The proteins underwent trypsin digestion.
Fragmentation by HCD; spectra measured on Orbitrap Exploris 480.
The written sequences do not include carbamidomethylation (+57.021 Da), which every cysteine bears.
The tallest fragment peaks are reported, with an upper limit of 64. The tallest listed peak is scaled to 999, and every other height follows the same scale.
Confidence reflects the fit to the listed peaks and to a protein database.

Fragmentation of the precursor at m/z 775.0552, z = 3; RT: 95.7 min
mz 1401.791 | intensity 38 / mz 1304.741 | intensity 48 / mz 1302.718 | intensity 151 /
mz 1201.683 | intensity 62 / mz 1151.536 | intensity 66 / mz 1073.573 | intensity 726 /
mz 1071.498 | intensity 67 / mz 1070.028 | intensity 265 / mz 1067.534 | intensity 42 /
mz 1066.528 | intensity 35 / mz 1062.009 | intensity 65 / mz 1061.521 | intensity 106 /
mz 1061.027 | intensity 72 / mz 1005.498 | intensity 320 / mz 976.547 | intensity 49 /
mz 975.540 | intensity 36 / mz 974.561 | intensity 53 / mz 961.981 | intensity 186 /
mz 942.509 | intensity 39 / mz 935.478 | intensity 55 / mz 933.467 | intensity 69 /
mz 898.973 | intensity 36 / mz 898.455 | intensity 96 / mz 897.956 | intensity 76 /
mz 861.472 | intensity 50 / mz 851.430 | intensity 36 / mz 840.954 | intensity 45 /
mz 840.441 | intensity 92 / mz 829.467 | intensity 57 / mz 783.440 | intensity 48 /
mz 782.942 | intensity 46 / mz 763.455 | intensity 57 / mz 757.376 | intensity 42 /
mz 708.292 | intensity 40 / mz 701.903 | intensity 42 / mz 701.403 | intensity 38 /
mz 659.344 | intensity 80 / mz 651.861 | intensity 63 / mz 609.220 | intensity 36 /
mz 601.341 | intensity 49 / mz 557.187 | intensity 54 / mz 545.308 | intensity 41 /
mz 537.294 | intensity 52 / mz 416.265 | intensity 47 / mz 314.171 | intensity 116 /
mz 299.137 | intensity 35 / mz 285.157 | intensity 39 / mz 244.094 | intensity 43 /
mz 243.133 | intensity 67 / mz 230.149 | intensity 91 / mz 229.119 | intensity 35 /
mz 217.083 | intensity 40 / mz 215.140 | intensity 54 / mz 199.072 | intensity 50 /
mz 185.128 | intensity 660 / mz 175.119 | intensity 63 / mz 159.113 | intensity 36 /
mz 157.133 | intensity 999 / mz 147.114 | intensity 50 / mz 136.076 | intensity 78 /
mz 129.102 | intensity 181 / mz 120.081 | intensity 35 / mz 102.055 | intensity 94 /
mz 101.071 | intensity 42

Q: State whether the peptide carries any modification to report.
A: No, none to report.

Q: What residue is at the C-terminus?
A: It is arginine (R).

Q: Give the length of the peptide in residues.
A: Peptide length = 22 residues.

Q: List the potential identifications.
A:
#1 ALESGADDYVTKPFGINELGAR: 99%

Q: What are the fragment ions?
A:
  175.12 y1+
  416.27 y4+
  545.31 y5+
  659.34 y6+
  829.47 y8+
  1073.57 y10+
  537.29 y10++
  1201.68 y11+
  601.34 y11++
  1302.72 y12+
  651.86 y12++
  1401.79 y13+
  701.40 y13++
  782.94 y14++
  840.44 y15++
  897.96 y16++
  933.47 y17++
  961.98 y18++
  1005.50 y19++
  1070.03 y20++
  185.13 b2+
  314.17 b3+
  1061.03 y20-H2O++
  1061.52 y20-NH3++
  1066.53 b21-NH3++
  157.13 a2+
  199.07 internal-ES-H2O
  215.14 internal-LE-CO
  217.08 internal-ES
  230.15 internal-TK
  243.13 internal-LE
  244.09 internal-NE
  285.16 internal-GIN
  102.06 immonium E
  120.08 immonium F
  136.08 immonium Y
  701.90 y13++ isotope
  783.44 y14++ isotope
  898.46 y16++ isotope

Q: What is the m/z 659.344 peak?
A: What appears at m/z 659.344 is y6+, namely the last 6 residues (NELGAR), charge 1+.